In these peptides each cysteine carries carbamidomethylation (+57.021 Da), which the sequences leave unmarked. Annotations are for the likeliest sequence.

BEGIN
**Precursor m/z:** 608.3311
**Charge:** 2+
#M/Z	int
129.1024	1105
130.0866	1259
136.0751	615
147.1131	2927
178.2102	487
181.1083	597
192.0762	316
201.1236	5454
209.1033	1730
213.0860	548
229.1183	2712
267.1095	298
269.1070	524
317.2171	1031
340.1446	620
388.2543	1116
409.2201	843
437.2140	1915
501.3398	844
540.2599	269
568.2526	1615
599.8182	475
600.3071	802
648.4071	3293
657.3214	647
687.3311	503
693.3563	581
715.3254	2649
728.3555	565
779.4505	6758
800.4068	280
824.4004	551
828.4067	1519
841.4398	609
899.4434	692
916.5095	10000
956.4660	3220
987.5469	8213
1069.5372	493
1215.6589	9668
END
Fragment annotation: {"147.1131": "y1 +K", "317.2171": "y3 +GI", "388.2543": "y4 +A", "501.3398": "y5 +L", "648.4071": "y6 +F", "779.4505": "y7 +M", "916.5095": "y8 +H", "987.5469": "y9 +A", "229.1183": "b2 +DI", "437.2140": "b4 +AH", "568.2526": "b5 +M", "715.3254": "b6 +F", "828.4067": "b7 +L", "899.4434": "b8 +A", "956.4660": "b9 +G", "1069.5372": "b10 +I", "129.1024": "y1-H2O", "130.0866": "y1-NH3", "201.1236": "a2", "409.2201": "a4", "540.2599": "a5", "687.3311": "a6", "800.4068": "a7", "599.8182": "p-NH3^2+", "1215.6589": "p", "181.1083": "int AH-CO", "209.1033": "int AH", "269.1070": "int HM", "340.1446": "int AHM"}
Top hit: DIAHMFLAGIK
Confidence in the match: 99%
PTMs: none | Calculated mass: 1214.6482 Da | Intensity explained: 92% | Bonds covered: 9 of 10 | Protein: DNA topoisomerase (LOC113499814, A0A7E5W654) | Species: Trichoplusia ni | Order not shown by the fragments: D1-I2

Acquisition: The study's record names Spodoptera frugiperda and Trichoplusia ni. The sample: strain: High Five; material: cells; extract: tryptic peptides, high pH reversed-phase prefractionated; method: MaxQuant Andromeda peak list, HCD FTMS. The peptides result from digestion with trypsin. Fragments with a clear isotope pattern were recalculated as singly charged ions.